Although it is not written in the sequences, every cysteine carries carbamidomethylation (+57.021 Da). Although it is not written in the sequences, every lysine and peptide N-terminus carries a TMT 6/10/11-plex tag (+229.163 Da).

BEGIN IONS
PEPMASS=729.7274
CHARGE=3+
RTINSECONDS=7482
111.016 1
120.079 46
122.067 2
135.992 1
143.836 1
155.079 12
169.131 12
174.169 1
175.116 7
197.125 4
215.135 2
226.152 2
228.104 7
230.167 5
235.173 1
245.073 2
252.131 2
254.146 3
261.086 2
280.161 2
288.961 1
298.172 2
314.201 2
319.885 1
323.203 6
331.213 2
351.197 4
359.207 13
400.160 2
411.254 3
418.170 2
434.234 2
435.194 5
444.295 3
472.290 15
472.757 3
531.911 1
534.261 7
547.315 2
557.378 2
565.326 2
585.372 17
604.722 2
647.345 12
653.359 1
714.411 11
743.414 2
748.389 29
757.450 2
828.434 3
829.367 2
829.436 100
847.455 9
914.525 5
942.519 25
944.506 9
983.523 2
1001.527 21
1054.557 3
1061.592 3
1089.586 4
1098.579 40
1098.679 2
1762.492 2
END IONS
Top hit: ELLEDLFPGPVTLVMER, 99%
Modified residues: only the fixed ones
Chemical formula: C97[13C]4H164N21[15N]O29S
Theoretical neutral mass: 2186.1860 Da
Mass error: -11.7 ppm
Explained intensity: 90%
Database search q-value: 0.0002
Precursor neutral mass: 2186.160 Da
Stretches of unproven order: M15-E16
Interpreted peaks: 120.079 Imm-F, 155.079 internal PG, 169.131 internal PV-CO, 175.116 y1, 197.125 internal PV, 215.135 internal TL, 230.167 intact tag, 245.073 internal ED, 252.131 internal PGP, 254.146 internal GPV, 261.086 internal ME, 280.161 internal PVT-H2O, 298.172 internal PVT, 314.201 internal VTL, 331.213 a1, 351.197 internal PGPV, 359.207 b1, 411.254 internal PVTL, 418.170 y3-NH3, 435.194 y3, 444.295 a2, 472.290 b2, 472.757 y8^2+, 534.261 y4, 557.378 a3, 565.326 internal PGPVTL, 585.372 b3, 647.345 y5, 714.411 b4, 748.389 y6, 829.436 b5, 847.455 y7, 914.525 a6, 942.519 b6, 944.506 y8, 983.523 y9-H2O, 1001.527 y9, 1061.592 a7, 1089.586 b7, 1098.579 y10

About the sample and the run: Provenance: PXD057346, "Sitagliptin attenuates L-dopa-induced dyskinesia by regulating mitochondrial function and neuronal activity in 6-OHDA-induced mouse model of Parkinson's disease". Biological source: Mus musculus. Sample details: run type: fraction series; material: striatum; mixed conditions: vehicle + L-dopa and sitagliptin + L-dopa; fraction: fraction 07. Digestion of the proteins employed trypsin. Fragmentation: HCD; instrument: Orbitrap Exploris 240.